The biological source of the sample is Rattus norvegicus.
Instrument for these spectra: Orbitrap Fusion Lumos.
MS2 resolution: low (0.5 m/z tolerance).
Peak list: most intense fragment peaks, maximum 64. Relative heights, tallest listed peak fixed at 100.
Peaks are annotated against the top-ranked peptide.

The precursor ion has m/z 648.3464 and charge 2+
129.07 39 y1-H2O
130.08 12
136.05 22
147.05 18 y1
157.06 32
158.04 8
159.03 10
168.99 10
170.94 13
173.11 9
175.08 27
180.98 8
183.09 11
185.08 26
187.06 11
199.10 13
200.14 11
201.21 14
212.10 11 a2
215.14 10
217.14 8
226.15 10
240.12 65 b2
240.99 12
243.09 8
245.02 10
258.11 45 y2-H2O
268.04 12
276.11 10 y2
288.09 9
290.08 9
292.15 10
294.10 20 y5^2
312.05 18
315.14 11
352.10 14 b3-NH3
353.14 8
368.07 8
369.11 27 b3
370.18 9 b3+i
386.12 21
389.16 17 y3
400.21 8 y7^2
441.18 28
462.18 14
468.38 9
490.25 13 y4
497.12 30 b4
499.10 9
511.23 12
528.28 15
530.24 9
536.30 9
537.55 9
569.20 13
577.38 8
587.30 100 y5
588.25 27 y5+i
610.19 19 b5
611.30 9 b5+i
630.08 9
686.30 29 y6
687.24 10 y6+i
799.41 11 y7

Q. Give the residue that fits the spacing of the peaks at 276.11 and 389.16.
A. Observed difference: 113.05. Matching residue: leucine or isoleucine (L/I). Residue mass: 113.08.

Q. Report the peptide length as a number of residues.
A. Residues: 11.

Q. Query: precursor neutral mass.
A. (m/z − 1.00728) × 2 = 1294.678 Da.

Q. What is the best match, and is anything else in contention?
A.
  [Ammonia-loss]-QQEQLVPTLEK (confident, 99%)

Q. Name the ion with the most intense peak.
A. The ion observed at m/z 587.30 is y5. It represents the last 5 residues (PTLEK), charge 1+.

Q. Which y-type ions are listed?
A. y1, y2, y3, y4, y5, y6 and y7.

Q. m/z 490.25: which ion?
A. m/z 490.25 is y4: the last 4 residues (TLEK), charge 1+.

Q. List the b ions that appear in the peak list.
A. b2, b3, b4 and b5.